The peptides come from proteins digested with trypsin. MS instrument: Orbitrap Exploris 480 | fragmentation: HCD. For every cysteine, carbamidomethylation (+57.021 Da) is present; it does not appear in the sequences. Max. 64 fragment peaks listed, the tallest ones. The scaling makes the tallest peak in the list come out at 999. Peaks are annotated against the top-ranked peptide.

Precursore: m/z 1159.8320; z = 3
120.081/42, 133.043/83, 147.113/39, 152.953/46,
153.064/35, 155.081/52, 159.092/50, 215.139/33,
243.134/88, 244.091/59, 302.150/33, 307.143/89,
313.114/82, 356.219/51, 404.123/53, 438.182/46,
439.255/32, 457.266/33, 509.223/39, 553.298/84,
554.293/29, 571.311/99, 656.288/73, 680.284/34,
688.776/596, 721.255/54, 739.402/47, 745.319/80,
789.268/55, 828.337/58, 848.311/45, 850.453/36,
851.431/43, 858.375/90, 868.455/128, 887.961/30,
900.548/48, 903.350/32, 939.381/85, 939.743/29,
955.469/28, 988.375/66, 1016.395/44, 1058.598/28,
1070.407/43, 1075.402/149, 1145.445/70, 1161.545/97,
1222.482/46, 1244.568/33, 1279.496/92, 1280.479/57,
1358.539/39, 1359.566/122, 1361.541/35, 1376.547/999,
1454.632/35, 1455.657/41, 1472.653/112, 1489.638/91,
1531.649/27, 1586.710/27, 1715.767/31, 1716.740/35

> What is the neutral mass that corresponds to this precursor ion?
The calculation (m/z − 1.00728) × 3 returns 3476.474 Da.

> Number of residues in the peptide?
30 residues in total.

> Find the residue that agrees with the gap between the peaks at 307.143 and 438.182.
Delta = 131.039; match: methionine (M) (residue mass 131.040).

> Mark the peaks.
1376.547 y12
688.776 y12++
1075.402 y9
868.455 b8
1359.566 b12
1472.653 b13
571.311 b5
1279.496 y11
1489.638 y13
307.143 y2
243.134 b2
553.298 b5-H2O
133.043 imm C(cam)
745.319 y13++
656.288 y5
988.375 y8
244.091 int NE
828.337 y7
404.123 int NEC
155.081 int PG
356.219 b3
739.402 b7
438.182 y3
1222.482 y10
851.431 b8-NH3
120.081 imm F
1455.657 b13-NH3
1358.539 y12-H2O
147.113 y1
509.223 y4
1361.541 y23-NH3++
1454.632 b13-H2O
457.266 b4
1244.568 b11
302.150 int PGF
215.139 a2
439.255 b4-H2O
1715.767 b15
554.293 b5-NH3
955.469 b9
1586.710 b14

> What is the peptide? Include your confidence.
ELITNPAESCEDINECLLPGFSCGDFAMCK, 99%

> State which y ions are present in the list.
y1, y2, y3, y4, y5, y7, y8, y9, y10, y11, y12 and y13.

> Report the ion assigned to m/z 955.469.
m/z 955.469 is labelled b9, which refers to the first 9 residues (ELITNPAES), charge 1+.

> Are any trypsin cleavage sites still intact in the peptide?
No missed cleavages.